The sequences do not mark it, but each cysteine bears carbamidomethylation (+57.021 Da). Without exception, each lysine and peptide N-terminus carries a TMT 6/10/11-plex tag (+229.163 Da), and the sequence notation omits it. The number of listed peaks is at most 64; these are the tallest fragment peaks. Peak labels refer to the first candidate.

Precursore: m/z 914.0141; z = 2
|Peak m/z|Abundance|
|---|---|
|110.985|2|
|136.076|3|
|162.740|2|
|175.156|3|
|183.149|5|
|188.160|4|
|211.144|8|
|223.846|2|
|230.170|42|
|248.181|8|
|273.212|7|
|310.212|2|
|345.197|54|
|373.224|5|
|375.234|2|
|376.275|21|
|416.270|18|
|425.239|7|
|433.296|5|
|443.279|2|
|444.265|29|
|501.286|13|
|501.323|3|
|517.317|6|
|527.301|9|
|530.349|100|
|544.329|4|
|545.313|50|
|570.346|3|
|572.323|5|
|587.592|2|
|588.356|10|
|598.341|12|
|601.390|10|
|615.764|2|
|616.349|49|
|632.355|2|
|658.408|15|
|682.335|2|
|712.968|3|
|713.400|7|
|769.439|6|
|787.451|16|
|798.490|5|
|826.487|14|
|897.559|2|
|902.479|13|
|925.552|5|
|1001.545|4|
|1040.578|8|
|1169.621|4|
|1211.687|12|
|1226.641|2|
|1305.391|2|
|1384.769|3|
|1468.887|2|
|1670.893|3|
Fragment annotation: 376.275 y1 +K | 433.296 y2 +G | 530.349 y3 +P | 601.390 y4 +A | 658.408 y5 +G | 787.451 y6 +E | 902.479 y7 +D | 1001.545 y8 +V | 1211.687 y10 +PL | 345.197 b1 +D | 444.265 b2 +V | 545.313 b3 +T | 616.349 b4 +A | 713.400 b5 +P | 826.487 b6 +L | 925.552 b7 +V | 1040.578 b8 +D | 1169.621 b9 +E | 1226.641 b10 +G | 769.439 y6-H2O | 527.301 b3-H2O | 598.341 b4-H2O | 416.270 a2 | 517.317 a3 | 588.356 a4 | 798.490 a6 | 897.559 a7 | 183.149 PL-CO internal | 211.144 PL internal | 310.212 PLV internal | 425.239 PLVD internal | 230.170 cleaved tag
First choice: DVTAPLVDEGAPGK (prob. 99%)
Molecular formula: C75[13C]8H137N17[15N]2O26 | Bonds covered: 13 of 13 | Source protein: Microtubule-associated protein tau (MAPT, P10636) | Taxon: Homo sapiens | Measured neutral mass: 1826.014 Da | Termini: one end was not made by the enzyme | Order not fixed by the main ion series: none

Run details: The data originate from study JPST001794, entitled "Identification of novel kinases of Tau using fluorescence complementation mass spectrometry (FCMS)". The sample is from Homo sapiens. Recombinant Tau incubated with candidate kinase for in vitro phosphorylation, proteolytic digestion, LC-MS/MS phosphopeptide analysis. Digested with trypsin.